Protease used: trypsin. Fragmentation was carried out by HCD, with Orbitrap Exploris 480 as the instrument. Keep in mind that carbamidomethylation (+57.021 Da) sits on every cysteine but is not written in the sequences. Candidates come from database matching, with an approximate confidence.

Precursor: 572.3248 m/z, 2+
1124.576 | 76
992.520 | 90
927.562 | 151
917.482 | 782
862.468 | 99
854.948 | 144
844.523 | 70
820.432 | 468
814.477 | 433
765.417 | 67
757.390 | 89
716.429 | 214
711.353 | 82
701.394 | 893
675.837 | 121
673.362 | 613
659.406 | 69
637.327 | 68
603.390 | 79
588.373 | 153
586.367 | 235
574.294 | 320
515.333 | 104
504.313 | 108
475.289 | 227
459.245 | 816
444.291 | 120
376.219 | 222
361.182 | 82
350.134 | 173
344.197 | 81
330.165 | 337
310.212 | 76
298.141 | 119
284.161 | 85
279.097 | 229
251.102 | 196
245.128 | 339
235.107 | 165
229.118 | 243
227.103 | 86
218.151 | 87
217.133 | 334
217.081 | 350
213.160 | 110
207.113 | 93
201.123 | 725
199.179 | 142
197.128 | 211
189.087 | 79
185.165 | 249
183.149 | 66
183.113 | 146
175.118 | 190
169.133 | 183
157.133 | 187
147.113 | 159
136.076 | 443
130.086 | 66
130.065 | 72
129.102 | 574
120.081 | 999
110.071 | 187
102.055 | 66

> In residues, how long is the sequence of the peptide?
The peptide is 11 residues long.

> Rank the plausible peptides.
TDLIDAAGLVR (prob. 0.99)

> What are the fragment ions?
175.118 -> y1; 189.087 -> a2; 217.081 -> b2; 330.165 -> b3; 444.291 -> y4; 515.333 -> y5; 586.367 -> y6; 701.394 -> y7; 814.477 -> y8; 927.562 -> y9
Probable co-eluting peptide: KVLSDMAIHEPEAFGALVSAAK, charge 4, m/z 571.80; its peaks: 147.113 -> y1; 218.151 -> y2; 376.219 -> y4; 475.289 -> y5; 588.373 -> y6; 659.406 -> y7; 716.429 -> y8; 1124.576 -> b10